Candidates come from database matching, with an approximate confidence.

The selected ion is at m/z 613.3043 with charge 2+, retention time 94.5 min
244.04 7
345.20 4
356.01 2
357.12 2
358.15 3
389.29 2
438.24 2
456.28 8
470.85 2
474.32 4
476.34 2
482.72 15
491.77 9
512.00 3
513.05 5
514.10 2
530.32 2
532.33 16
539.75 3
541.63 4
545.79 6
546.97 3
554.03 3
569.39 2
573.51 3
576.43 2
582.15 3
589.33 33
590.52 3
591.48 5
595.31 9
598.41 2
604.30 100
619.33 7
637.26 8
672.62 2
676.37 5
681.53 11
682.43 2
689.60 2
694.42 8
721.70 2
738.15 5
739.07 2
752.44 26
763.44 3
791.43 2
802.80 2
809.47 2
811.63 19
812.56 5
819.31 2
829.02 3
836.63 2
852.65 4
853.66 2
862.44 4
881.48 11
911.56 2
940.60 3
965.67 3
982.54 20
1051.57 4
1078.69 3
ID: GWTEYGPFIR
Reliability: 0.99
Modifications: none | Elemental formula: C59H80N14O15 | Calculated monoisotopic mass: 1224.5928 Da | Matched intensity: 65% | Source protein: Uncharacterized protein YvdC (yvdC, O32263) | Position in protein: 18-27 | Taxon: Bacillus subtilis | Order not shown by the fragments: G1-W2, P7-I9
Fragment annotation:
precursor-H2O^2	604.30
y5	589.33
y6	752.44
y8	982.54
y4	532.33
y8-H2O^2	482.72
y7	881.48
y8^2	491.77
b5	637.26
b4-H2O	456.28
b6	694.42
b5-H2O	619.33
b2	244.04
b6-H2O	676.37
b4	474.32
b9	1051.57
b3	345.20
y5+i	590.52

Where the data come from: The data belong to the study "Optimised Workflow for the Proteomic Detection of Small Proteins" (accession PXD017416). Sample origin: Bacillus subtilis subsp. subtilis str. 168. Sample conditions: strain: 168 trp+; material: cells; extract: trypsin digest; method: LTQ Orbitrap Elite, CID. Digest: trypsin. Dissociation method: CID. Low-resolution MS/MS; allow 0.5 m/z on fragment masses.